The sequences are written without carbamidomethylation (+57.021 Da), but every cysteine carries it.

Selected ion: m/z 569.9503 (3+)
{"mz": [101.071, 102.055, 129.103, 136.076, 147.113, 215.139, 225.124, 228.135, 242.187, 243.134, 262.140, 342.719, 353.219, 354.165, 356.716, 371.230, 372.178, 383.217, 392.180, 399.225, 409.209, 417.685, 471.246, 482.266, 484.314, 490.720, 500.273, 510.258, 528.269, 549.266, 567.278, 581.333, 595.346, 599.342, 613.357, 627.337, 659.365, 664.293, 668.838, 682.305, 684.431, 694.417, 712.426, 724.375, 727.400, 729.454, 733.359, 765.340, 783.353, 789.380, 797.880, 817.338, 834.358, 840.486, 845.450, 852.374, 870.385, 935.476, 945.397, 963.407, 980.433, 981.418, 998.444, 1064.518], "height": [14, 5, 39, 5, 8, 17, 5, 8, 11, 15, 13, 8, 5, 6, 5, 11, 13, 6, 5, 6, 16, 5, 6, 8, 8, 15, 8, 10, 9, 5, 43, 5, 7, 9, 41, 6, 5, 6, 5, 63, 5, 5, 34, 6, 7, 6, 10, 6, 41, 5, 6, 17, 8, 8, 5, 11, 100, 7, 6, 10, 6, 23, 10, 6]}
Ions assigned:
mz,ion
383.217,y3
659.365,y5
935.476,y7
1064.518,y8
668.838,y11^2
733.359,y12^2
797.880,y13^2
243.134,b2
372.178,b3
225.124,b2-H2O
354.165,b3-H2O
215.139,a2
102.055,imm. E
136.076,imm. Y
Candidate: LEEGSKEFEYLHAR, 90%
Modifications: none
Elemental formula: C76H114N20O25
Precursor error: +1.6 ppm
Bonds covered: 7 of 13
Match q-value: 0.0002
From protein: Pyruvate dehydrogenase E1 component (VC_2414, Q9KPF4)
Residues: 442-455
Taxon: Vibrio cholerae
Further peaks fit a co-eluting peptide: LKELEVQSTDGTFDK (3+), giving y1 147.113, b2 242.187, y2 262.140, b3 371.230, y3 409.209, b4 484.314, y4 510.258, y5 567.278, b5 613.357, y6 682.305, b6 712.426, y7 783.353, b7 840.486, y8 870.385, y9 998.444

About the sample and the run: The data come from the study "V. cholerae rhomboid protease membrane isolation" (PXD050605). Origin (species): Vibrio cholerae O1 biovar El Tor str. N16961. Recorded for this sample: strain: N16961; material: membrane fraction; fraction: gel band 10. The enzyme used for digestion was trypsin. The instrument used was Orbitrap Fusion Lumos.